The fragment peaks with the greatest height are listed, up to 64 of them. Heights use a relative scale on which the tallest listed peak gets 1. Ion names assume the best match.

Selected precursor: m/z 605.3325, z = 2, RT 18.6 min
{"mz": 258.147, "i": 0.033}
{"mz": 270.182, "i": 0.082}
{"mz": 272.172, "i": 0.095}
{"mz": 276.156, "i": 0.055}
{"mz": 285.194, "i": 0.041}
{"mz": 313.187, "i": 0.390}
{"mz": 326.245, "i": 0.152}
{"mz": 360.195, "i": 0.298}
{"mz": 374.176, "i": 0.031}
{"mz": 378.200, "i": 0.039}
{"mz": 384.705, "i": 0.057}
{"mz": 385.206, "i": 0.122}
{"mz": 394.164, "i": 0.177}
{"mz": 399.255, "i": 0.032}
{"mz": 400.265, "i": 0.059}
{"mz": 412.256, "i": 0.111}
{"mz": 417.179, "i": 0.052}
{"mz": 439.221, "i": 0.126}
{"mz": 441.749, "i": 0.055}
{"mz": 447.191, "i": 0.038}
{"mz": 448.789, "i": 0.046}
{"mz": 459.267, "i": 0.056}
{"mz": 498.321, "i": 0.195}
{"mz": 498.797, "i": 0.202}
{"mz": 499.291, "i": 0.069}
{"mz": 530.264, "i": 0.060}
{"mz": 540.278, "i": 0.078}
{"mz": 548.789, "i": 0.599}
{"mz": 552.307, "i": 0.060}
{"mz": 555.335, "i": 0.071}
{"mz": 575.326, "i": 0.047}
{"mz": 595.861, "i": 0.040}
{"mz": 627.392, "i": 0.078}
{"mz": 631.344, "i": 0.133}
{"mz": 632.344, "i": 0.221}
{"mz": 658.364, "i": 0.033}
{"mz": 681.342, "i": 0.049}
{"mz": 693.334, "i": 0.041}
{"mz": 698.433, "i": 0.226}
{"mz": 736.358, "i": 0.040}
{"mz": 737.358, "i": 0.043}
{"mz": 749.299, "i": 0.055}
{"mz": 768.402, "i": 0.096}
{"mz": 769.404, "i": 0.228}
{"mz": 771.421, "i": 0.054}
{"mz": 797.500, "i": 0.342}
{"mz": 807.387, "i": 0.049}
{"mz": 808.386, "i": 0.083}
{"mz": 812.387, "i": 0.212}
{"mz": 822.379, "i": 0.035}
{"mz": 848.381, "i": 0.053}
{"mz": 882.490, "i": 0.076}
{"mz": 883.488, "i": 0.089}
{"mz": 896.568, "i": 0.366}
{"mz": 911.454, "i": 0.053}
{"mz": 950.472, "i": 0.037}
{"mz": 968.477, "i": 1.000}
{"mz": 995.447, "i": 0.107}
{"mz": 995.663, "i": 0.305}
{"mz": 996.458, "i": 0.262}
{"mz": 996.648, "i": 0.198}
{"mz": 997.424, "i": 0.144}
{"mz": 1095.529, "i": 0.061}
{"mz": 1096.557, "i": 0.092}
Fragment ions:
276.156	y2
439.221	y3
552.307	y4
681.342	y5
812.387	y6
911.454	y7
968.477	y8
1096.557	y9
548.789	y9++
658.364	b6
258.147	y2-H2O
950.472	y8-H2O
540.278	y9-NH3++
285.194	internal KGV
374.176	internal MEI
417.179	internal GVME
Likeliest peptide: IKGVMEIYEK (prob. 99%)
Modified residues: none | Chemical formula: C55H92N12O16S | Monoisotopic mass: 1208.6475 Da | Backbone bonds with an ion: 8 of 9 | From protein: succinate dehydrogenase (sdhA, Q1D6J1) | Position in protein: 339-348 | Organism: Myxococcus xanthus | Neutral mass: 1208.650 Da | Residues the ladder does not order: E9-K10
Probably co-isolated: VILLHGPVGSSK [z=2] - b3 326.245, y4 378.200, y7 631.344, y8 768.402

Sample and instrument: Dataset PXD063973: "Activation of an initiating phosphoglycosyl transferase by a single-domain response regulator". The sample was obtained from Myxococcus xanthus DK 1622. Conditions of this sample: strain: DK1622 background; material: cells. Proteins were proteolysed with trypsin. Which instrument and fragmentation? Orbitrap Exploris 480 and HCD.